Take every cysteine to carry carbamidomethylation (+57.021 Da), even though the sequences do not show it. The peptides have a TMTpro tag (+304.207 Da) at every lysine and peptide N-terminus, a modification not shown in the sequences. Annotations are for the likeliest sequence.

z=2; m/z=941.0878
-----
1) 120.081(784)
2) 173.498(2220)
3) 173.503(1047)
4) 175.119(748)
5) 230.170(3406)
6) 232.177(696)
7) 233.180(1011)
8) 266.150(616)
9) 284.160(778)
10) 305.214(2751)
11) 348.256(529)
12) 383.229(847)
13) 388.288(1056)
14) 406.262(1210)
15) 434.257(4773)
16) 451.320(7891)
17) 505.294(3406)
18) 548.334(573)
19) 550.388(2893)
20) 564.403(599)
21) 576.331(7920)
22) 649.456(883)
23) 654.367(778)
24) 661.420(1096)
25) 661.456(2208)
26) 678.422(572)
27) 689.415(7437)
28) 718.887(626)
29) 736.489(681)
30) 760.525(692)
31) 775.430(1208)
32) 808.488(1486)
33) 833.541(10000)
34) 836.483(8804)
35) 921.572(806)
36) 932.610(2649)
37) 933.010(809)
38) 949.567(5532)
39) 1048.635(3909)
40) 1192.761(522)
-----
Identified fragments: {"y_1": 451.32, "y_2": 550.39, "y_3": 649.46, "y_4": 736.49, "y_5": 833.54, "y_6": 932.61, "y_8": 1192.76, "b_1": 434.26, "b_2": 505.29, "b_3": 576.33, "b_4": 689.42, "b_5": 836.48, "b_6": 949.57, "b_7": 1048.64, "a_1": 406.26, "a_3": 548.33, "a_4": 661.42, "a_5": 808.49, "a_6": 921.57, "internal-VPS-H2O": 266.15, "internal-VPS": 284.16, "internal-VPSV": 383.23, "immonium F": 120.08, "cleaved tag": 305.21}
ID: EAALFIVPSVVK [high]
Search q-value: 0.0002; Source protein: Krev interaction trapped protein 1 (Krit1, A6K277); Protein's organism: Rattus norvegicus

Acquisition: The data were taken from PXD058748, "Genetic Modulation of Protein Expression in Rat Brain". Species: Rattus norvegicus. The protein sample was treated with trypsin for digestion. The peptide ions were fragmented by HCD; the mass spectrometer was Orbitrap Fusion.